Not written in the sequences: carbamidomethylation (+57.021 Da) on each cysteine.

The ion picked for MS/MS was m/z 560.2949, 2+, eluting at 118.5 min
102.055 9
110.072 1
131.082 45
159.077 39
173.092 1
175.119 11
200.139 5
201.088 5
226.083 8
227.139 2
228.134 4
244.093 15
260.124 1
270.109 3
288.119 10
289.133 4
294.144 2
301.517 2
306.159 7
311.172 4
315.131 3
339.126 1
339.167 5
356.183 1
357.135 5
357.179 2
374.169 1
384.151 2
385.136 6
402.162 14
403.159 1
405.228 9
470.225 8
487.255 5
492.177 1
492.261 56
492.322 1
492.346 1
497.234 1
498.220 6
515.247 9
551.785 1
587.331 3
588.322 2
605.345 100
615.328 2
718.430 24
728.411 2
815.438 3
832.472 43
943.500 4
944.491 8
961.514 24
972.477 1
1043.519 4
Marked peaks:
| m/z | ion |
|---|---|
| 175.119 | y1 |
| 306.159 | y2 |
| 405.228 | y3 |
| 492.261 | y4 |
| 605.345 | y5 |
| 718.430 | y6 |
| 832.472 | y7 |
| 961.514 | y8 |
| 159.077 | b2 |
| 288.119 | b3 |
| 402.162 | b4 |
| 515.247 | b5 |
| 289.133 | y2-NH3 |
| 587.331 | y5-H2O |
| 588.322 | y5-NH3 |
| 815.438 | y7-NH3 |
| 943.500 | y8-H2O |
| 944.491 | y8-NH3 |
| 270.109 | b3-H2O |
| 384.151 | b4-H2O |
| 385.136 | b4-NH3 |
| 497.234 | b5-H2O |
| 498.220 | b5-NH3 |
| 131.082 | a2 |
| 260.124 | a3 |
| 374.169 | a4 |
| 487.255 | a5 |
| 551.785 | precursor-NH3++ |
| 173.092 | internal AE-CO |
| 200.139 | internal NI-CO |
| 201.088 | internal AE |
| 226.083 | internal EN-H2O |
| 228.134 | internal NI |
| 244.093 | internal EN |
| 315.131 | internal AEN |
| 339.167 | internal ENI-H2O |
| 357.179 | internal ENI |
| 102.055 | Imm-E |
Best candidate: SAENILSVMR, probability 99%
Bond coverage: 8 of 9
Protein match: Leucine rich pentatricopeptide repeat containing (LRPPRC, A0A8V0ZKH6)
Taxon: Gallus gallus
Measured neutral mass: 1118.575 Da
Order not fixed by the main ion series: S1-A2

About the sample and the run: Digestion was done with trypsin. MS instrument: Q Exactive | fragmentation: HCD.